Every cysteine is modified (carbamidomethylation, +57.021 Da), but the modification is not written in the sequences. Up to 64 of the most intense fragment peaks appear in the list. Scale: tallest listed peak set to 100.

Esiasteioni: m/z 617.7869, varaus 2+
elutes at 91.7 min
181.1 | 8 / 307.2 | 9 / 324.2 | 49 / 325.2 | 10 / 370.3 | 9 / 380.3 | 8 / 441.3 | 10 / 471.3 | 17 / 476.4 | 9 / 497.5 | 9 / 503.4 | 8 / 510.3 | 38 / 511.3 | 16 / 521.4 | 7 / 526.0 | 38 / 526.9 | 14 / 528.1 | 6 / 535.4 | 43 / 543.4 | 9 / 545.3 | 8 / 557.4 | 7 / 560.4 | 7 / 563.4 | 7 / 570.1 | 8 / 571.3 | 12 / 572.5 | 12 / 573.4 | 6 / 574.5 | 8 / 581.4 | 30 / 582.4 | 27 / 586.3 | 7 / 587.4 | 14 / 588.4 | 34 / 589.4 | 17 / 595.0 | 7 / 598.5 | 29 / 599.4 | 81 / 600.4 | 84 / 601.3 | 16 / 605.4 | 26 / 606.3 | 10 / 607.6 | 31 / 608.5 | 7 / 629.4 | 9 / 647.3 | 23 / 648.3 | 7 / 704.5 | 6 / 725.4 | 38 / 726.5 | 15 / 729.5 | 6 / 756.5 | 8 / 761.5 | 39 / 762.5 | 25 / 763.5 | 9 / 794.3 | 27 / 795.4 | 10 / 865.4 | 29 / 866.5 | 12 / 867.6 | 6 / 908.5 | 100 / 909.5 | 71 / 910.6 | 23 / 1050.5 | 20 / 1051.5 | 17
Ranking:
- ALGQAFHPSCF	very strong, 99%
Calculated monoisotopic mass: 1233.5601 Da; Mass error: -0.7 ppm; Explained intensity: 37%; Bonds covered: 7 of 10; Protein match: Filamin-binding LIM protein 1 (FBLIM1, Q8WUP2); Location: 257-267; Neutral mass: 1233.559 Da
Identified fragments: 324.2 (y5²⁺), 370.3 (b4), 441.3 (b5), 497.5 (y8²⁺), 510.3 (y4), 511.3 (y4 13C), 526.0 (y9²⁺), 535.4 (b10²⁺), 560.4 (a6), 571.3 (b6-NH3), 588.4 (b6), 589.4 (b6 13C), 629.4 (y5-H2O), 647.3 (y5), 648.3 (y5 13C), 725.4 (b7), 726.5 (b7 13C), 794.3 (y6), 795.4 (y6 13C), 865.4 (y7), 866.5 (y7 13C), 1050.5 (y9), 1051.5 (y9 13C)

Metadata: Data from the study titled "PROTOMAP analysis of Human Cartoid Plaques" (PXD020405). The analysed material came from Homo sapiens. Sample conditions: material: carotid atherosclerotic plaque tissue; clinical group: carotid atherosclerosis; method: SDS-PAGE in-gel tryptic digest, label-free LC-MS/MS; fraction: gel band 11. Digest: trypsin. Fragmentation was done with CID. Fragment m/z values are accurate only to about 0.5.